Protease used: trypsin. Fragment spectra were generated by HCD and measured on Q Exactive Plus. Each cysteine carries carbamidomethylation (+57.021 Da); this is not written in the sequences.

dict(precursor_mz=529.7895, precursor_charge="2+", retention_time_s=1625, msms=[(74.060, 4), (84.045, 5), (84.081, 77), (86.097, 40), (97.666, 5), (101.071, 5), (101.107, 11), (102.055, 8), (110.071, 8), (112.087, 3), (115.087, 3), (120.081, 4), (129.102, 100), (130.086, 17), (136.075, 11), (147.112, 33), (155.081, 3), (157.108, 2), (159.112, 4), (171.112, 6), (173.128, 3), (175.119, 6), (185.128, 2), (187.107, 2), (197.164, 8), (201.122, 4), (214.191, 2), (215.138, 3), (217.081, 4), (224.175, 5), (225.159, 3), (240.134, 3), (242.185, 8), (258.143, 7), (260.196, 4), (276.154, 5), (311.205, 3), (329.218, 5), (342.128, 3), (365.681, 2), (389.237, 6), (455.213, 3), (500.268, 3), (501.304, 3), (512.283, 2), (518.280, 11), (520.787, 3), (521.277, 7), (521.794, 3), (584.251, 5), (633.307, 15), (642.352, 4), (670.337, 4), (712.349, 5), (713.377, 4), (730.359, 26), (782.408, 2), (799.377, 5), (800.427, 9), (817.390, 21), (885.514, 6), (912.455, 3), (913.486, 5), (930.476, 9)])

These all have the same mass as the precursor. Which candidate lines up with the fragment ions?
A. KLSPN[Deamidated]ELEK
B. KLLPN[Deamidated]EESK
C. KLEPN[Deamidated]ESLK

Answer: A, KLSPN[Deamidated]ELEK.

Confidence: high
Fragment annotation: immonium E-H2O 84.045, immonium K-NH3 84.081, immonium L/I 86.097, a(1) 101.107, immonium E 102.055, y(1)-H2O 129.102, y(1)-NH3 130.086, y(1) 147.112, LS-CO internal 173.128, LS internal 201.122, a(2) 214.191, b(2)-H2O 224.175, b(2)-NH3 225.159, b(2) 242.185, y(2)-H2O 258.143, y(2) 276.154, b(3)-H2O 311.205, b(3) 329.218, PN[Deamidated]E internal 342.128, y(6)(2+) 365.681, y(3) 389.237, PN[Deamidated]EL internal 455.213, y(4)-H2O 500.268, y(4) 518.280, parent-H2O(2+) 520.787, parent-NH3(2+) 521.277, PN[Deamidated]ELE internal 584.251, y(5) 633.307, b(6) 670.337, y(6)-H2O 712.349, y(6) 730.359, y(7)-H2O 799.377, y(7) 817.390, b(8) 912.455, y(8) 930.476